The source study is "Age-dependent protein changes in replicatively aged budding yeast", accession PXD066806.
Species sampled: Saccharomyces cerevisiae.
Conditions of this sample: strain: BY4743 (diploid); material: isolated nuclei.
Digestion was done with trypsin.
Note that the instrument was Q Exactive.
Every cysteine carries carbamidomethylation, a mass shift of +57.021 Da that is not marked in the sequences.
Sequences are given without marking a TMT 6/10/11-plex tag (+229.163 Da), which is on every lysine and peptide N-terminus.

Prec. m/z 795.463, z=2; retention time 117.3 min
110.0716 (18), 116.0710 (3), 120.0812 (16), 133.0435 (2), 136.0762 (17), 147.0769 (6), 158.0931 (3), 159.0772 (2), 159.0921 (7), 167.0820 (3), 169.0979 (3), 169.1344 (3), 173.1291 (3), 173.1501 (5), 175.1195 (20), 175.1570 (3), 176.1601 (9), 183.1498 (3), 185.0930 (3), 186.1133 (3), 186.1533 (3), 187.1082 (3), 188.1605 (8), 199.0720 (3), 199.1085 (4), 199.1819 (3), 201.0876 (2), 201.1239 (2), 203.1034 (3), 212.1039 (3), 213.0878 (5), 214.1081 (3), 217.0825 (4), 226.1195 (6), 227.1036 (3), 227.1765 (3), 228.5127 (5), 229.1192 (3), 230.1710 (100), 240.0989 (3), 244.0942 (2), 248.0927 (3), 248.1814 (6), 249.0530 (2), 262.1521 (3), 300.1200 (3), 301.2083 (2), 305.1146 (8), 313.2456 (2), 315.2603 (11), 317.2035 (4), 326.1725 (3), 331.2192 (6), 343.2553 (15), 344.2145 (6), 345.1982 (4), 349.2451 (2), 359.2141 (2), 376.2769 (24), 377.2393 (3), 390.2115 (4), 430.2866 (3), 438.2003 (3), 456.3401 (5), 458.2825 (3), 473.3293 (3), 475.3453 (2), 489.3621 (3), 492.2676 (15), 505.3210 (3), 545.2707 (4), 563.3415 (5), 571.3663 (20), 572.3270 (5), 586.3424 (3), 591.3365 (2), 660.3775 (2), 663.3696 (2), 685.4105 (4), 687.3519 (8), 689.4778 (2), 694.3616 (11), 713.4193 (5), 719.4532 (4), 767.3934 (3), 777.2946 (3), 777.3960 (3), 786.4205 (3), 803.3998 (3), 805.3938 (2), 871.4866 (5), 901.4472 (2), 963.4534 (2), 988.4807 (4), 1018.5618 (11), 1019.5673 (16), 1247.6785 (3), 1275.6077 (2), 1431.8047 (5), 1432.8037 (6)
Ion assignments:
- y1, 376.2769
- y2, 489.3621
- y4, 689.4778
- b1, 344.2145
- b3, 572.3270
- b4, 687.3519
- b5, 786.4205
- b6, 901.4472
- b7, 988.4807
- tag ion, 230.1710
Best hit: NIDDVDSIIK
ID confidence: 90%
Mods: only the fixed ones
Elemental formula: C64[13C]8H122N14[15N]2O23
Calculated monoisotopic mass: 1588.9078 Da
Bond coverage: 8 of 9
Cleavage: one end was not made by the enzyme